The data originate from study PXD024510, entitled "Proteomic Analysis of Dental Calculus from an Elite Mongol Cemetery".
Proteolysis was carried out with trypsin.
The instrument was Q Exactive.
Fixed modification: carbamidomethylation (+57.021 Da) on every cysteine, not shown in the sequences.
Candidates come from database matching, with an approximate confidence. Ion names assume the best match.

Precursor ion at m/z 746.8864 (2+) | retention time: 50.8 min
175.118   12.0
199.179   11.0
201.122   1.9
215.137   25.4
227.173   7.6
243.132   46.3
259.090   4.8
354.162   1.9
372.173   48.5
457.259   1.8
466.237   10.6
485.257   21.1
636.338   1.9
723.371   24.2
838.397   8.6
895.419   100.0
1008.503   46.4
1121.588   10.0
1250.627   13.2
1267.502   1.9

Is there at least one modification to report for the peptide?
No, nothing to report.

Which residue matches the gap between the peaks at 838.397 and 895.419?
The peaks are 57.022 apart, matching glycine (G) with residue mass 57.021.

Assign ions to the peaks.
175.118 y1 +R | 466.237 y4 +YAG | 636.338 y6 +AV | 723.371 y7 +S | 838.397 y8 +D | 895.419 y9 +G | 1008.503 y10 +L | 1121.588 y11 +L | 1250.627 y12 +E | 243.132 b2 +IE | 372.173 b3 +E | 485.257 b4 +L | 354.162 b3-H2O | 215.137 a2 | 457.259 a4 | 199.179 internal LL-CO | 227.173 internal LL | 259.090 internal EE

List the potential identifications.
IEELLGDSAVYAGR, 99%

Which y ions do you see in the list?
y1, y4, y6, y7, y8, y9, y10, y11 and y12.